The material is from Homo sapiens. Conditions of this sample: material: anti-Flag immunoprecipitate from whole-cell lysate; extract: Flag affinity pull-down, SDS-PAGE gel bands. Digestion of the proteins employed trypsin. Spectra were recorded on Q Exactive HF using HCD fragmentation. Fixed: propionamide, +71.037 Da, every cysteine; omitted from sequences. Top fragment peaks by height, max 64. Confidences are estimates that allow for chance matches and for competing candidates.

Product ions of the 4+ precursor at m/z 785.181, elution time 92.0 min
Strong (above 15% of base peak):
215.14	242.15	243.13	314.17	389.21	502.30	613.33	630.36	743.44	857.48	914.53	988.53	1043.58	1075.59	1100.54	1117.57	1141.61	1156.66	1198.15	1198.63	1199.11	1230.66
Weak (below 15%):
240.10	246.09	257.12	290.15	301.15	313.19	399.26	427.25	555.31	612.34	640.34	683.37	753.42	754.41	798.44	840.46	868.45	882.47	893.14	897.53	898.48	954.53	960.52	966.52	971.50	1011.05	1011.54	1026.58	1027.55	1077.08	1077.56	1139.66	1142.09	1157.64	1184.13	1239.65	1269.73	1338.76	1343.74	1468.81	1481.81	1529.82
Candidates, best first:
1. LEALQQAQEIDKLKGELIEMNLQIVDR	99%
Formula: C136H233N37O45S
Calculated mass: 3136.6802 Da
Matched intensity: 69%
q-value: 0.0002
From protein: Ribosome quality control complex subunit NEMF (NEMF, O60524)
Order not shown by the fragments: L1-E2, E9-E16, D26-R27
Peak identities: 290.15 is y2 | 389.21 is y3 | 502.30 is y4 | 630.36 is y5 | 743.44 is y6 | 857.48 is y7 | 988.53 is y8 | 1117.57 is y9 | 1230.66 is y10 | 1343.74 is y11 | 243.13 is b2 | 314.17 is b3 | 427.25 is b4 | 555.31 is b5 | 683.37 is b6 | 754.41 is b7 | 882.47 is b8 | 954.53 is b17^2 | 1075.59 is b19^2 | 612.34 is y5-18 | 613.33 is y5-17 | 840.46 is y7-17 | 971.50 is y8-17 | 1100.54 is y9-17 | 1184.13 is y20-17^2 | 215.14 is a2 | 399.26 is a4 | 242.15 is internal-LQ | 246.09 is internal-MN | 257.12 is internal-QQ | 313.19 is internal-ALQ